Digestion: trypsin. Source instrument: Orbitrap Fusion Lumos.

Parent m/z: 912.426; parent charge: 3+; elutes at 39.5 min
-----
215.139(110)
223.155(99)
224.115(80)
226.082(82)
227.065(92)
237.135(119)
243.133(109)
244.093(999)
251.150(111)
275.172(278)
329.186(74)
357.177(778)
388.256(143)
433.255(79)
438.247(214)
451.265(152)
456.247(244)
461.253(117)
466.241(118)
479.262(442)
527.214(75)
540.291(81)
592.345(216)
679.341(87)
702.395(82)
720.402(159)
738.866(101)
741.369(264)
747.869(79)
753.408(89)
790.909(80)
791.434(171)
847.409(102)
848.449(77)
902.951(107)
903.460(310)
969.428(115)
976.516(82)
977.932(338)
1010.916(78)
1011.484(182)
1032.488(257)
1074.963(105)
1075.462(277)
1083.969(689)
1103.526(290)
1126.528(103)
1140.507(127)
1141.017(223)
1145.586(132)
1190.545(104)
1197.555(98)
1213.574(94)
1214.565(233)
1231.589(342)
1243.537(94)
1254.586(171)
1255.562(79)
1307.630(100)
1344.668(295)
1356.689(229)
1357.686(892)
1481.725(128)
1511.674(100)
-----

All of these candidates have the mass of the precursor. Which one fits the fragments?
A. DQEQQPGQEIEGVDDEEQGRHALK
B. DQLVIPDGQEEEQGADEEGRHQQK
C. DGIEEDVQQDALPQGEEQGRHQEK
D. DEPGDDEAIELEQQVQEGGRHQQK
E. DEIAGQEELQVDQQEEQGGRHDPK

Option B, DQLVIPDGQEEEQGADEEGRHQQK. b and y ion matches: 1 for A, 14 for B, 2 for C, 4 for D and 0 for E.

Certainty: confident
Fragment assignments: b2-H2O+ = 226.082, b2-NH3+ = 227.065, b2+ = 244.093, y2+ = 275.172, a3+ = 329.186, b3+ = 357.177, b4+ = 456.247, PDGQE internal = 527.214, y4+ = 540.291, y6+ = 753.408, y17-NH3++ = 969.428, y17++ = 977.932, y8+ = 1011.484, y19-H2O++ = 1074.963, y19-NH3++ = 1075.462, y19++ = 1083.969, y9+ = 1126.528, y20++ = 1140.507, y20++ isotope = 1141.017, y10+ = 1197.555, y11+ = 1254.586, y13+ = 1511.674
Probably mixed in: EIVHIQAGQC(cam)GNQIGAK [z=2] - b2+ = 243.133, y4+ = 388.256, b4+ = 479.262, b5+ = 592.345, b6+ = 720.402, y8+ = 847.409, b9+ = 976.516, y10+ = 1032.488, y11+ = 1103.526, y12+ = 1231.589, y13+ = 1344.668, y14+ = 1481.725